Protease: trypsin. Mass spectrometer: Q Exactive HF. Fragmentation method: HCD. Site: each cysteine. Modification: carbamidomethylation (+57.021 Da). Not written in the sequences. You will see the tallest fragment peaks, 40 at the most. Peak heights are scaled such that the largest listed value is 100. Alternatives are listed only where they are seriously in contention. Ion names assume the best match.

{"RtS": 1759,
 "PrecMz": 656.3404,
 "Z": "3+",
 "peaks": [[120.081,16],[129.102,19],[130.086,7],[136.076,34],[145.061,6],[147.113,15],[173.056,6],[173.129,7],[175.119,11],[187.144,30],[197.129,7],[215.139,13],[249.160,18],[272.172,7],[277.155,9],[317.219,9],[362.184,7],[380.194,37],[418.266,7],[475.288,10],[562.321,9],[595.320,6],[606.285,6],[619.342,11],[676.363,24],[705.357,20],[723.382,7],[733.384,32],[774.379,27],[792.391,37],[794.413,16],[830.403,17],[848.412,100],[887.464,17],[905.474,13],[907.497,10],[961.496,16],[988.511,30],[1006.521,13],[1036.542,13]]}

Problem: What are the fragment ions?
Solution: 147.11 -> y1 +K; 317.22 -> y3 +GL; 418.27 -> y4 +T; 475.29 -> y5 +G; 562.32 -> y6 +S; 619.34 -> y7 +G; 676.36 -> y8 +G; 733.38 -> y9 +G; 848.41 -> y10 +N(deam); 961.50 -> y11 +L; 794.41 -> y17^2; 380.19 -> b3 +ELH; 606.29 -> b5 +PE; 705.36 -> b6 +V; 792.39 -> b7 +S; 905.47 -> b8 +I; 1006.52 -> b9 +T; 129.10 -> y1-H2O; 130.09 -> y1-NH3; 830.40 -> y10-H2O; 362.18 -> b3-H2O; 774.38 -> b7-H2O; 887.46 -> b8-H2O; 988.51 -> b9-H2O; 215.14 -> a2; 145.06 -> internal-GS; 173.06 -> internal-N(deam)G

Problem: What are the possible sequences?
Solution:
1. ELHPEVSITLN(deam)GGGSGTGLK - 99%